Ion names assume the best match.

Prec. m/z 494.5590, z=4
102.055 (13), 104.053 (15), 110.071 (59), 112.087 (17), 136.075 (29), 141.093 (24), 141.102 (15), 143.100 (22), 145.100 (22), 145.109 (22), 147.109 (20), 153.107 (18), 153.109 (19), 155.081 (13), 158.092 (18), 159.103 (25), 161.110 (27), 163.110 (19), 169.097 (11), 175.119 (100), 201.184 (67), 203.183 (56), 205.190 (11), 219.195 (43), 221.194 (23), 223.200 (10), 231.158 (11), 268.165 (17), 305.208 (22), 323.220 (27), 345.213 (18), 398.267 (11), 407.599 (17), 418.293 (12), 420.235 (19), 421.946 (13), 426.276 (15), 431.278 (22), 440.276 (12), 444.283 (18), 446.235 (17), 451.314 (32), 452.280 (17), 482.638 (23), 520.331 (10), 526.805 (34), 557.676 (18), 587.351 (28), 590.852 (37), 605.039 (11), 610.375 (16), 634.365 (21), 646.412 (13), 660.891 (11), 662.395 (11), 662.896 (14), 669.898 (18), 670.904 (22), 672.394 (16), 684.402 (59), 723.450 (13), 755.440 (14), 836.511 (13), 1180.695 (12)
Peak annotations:
* 175.119 = y1
* 684.402 = y6
* 587.351 = y5
* 482.638 = b8³⁺
* 305.208 = cleaved tag
* 431.278 = b6³⁺
* 158.092 = y1-NH3
* 345.213 = b3²⁺
* 112.087 = imm(R-NH3)
* 268.165 = int. PGI
* 407.599 = b5³⁺
* 672.394 = b3-NH3
* 755.440 = y7
* 102.055 = imm(E)
* 723.450 = b8²⁺
* 646.412 = b6²⁺
* 231.158 = b1²⁺
* 520.331 = b9³⁺
Proposed sequence: (itraq8)-RVEVK(itraq8)APGIIER
P(correct): 99%
Lower-ranked matches: n/a
Chemical formula: C74[13C]14H155N25[15N]2O23; Calculated monoisotopic mass: 1974.2200 Da; Matched intensity: 30%; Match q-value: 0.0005; Order not shown by the fragments: V2-E3, V4-K5, I10-E11

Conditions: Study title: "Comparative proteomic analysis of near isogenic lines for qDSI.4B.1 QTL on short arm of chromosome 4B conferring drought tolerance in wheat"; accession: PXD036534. The sample was taken from Triticum aestivum. Sample conditions: strain: near-isogenic line pair qDSI.4B.1-8; material: flag leaf; time: 7 days after anthesis; fraction: 8. Protease used: trypsin. Mass spectrometer used: Q Exactive HF.